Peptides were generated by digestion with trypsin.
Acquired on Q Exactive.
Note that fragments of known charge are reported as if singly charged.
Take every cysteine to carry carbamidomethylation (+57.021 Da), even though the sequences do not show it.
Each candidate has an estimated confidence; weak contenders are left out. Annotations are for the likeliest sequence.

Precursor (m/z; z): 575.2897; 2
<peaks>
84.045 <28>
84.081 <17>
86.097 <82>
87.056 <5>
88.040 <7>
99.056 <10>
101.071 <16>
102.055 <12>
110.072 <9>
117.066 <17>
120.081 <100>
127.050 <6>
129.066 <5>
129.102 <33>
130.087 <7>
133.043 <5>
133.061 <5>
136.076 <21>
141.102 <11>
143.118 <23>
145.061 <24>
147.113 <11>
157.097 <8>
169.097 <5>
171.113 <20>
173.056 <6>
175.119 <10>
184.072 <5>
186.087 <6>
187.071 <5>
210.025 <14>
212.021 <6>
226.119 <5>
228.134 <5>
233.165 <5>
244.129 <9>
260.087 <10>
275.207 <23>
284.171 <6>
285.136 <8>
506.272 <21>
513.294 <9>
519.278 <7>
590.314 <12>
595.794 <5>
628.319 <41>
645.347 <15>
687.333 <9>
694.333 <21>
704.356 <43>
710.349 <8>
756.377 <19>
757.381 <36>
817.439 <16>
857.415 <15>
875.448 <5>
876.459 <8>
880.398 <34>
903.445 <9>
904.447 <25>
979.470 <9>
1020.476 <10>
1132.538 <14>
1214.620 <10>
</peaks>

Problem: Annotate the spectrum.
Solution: 84.045 is imm. E-H2O, 86.097 is imm. L/I, 102.055 is imm. E, 136.076 is imm. Y, 143.118 is a2, 171.113 is b2, 175.119 is y1, 506.272 is y4, 694.333 is y6, 880.398 is y8, 979.470 is y9

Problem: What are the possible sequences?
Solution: GIVGEGMPAYR - 0.99

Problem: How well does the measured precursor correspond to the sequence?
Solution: Since the calculated m/z is 575.2897, the error works out to 0.0 ppm.

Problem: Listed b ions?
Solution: b2.

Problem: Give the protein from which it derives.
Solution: Uncharacterized protein (NEMVEDRAFT_v1g118966, A7SHV1), residues 307 to 317.

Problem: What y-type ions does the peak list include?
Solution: y1, y4, y6, y8 and y9.